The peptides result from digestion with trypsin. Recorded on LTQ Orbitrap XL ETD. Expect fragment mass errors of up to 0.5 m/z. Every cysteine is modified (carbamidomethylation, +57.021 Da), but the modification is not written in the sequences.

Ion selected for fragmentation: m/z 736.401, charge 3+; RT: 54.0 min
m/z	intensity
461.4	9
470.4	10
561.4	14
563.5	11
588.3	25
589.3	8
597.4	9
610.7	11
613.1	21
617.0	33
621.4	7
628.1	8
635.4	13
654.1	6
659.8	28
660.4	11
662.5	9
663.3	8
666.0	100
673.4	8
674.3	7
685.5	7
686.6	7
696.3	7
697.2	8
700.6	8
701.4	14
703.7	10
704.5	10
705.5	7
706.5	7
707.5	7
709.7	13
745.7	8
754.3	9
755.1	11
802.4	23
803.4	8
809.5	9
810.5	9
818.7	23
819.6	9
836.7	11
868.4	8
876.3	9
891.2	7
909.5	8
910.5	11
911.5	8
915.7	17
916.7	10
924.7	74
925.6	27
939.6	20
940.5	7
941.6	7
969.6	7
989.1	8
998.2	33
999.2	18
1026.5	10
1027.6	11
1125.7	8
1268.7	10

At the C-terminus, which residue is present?
The residue is lysine (K).

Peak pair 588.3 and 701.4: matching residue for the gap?
For a gap of 113.1, the match is leucine or isoleucine (L/I), with residue mass 113.1.

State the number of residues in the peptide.
A total of 20 residues.

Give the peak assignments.
y(6) 588.3
y(7) 701.4
y(8) 802.4
y(9) 939.6
y(9)^2 470.4
y(15)^2 818.7
y(16)^2 876.3
y(17)^2 924.7
y(17)^3 617.0
y(18)^2 998.2
y(18)^3 666.0
b(6) 700.6
b(11) 1268.7
b(8)-18 910.5
b(12)^2 or y(19)^3 703.7
b(13)^2 or y(14)^2 754.3
y(6)+i 589.3
y(8)+i 803.4
y(9)+i 940.5

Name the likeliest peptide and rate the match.
VIFPDKPMNLLHTLPAGSEK
P(correct): 0.99

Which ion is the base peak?
mz=666.0; ion=y(18)^3; description=the last 18 residues (FPDKPMNLLHTLPAGSEK), charge 3+

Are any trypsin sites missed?
No site was missed.

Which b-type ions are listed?
b6 and b11.

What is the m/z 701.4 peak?
For m/z 701.4, the assignment is y(7): the last 7 residues (LPAGSEK), charge 1+.